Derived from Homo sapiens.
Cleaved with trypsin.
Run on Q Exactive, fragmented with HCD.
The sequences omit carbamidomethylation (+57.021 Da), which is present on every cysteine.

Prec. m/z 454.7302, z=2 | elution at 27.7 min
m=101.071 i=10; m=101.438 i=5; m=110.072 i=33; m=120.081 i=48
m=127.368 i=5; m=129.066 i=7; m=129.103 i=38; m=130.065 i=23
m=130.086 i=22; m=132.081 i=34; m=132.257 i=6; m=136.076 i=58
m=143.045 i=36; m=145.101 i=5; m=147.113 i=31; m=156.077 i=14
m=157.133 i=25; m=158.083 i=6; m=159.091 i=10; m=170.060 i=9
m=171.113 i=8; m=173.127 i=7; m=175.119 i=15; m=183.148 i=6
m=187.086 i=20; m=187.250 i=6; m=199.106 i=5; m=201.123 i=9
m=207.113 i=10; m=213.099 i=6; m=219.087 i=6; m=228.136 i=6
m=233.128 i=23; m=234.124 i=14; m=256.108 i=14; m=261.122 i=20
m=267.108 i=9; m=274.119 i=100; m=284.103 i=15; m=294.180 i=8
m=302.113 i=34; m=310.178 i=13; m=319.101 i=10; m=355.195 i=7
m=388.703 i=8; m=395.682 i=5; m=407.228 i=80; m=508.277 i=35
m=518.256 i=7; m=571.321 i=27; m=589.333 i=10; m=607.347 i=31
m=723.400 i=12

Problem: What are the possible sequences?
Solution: DWVTPYK (firm, 99%)

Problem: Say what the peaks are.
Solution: y1-H2O 129.103 | y1-NH3 130.086 | imm Y 136.076 | y1 147.113 | imm W 159.091 | int TP-CO 171.113 | int VT-CO 173.127 | int TP 199.106 | int VT 201.123 | int PY-CO 233.128 | int PY 261.122 | a2 274.119 | b2-H2O 284.103 | b2 302.113 | y2 310.178 | y6-NH3^2 388.703 | y3 407.228 | y4 508.277 | y5-H2O 589.333 | y5 607.347

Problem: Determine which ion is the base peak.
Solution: The signal at m/z 274.119 is annotated a2: the first 2 residues (DW), charge 1+, minus CO.

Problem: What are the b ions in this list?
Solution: b2.

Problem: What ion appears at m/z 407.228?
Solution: m/z 407.228 is labelled y3, which refers to the last 3 residues (PYK), charge 1+.

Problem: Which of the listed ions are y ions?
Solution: y1, y2, y3, y4 and y5.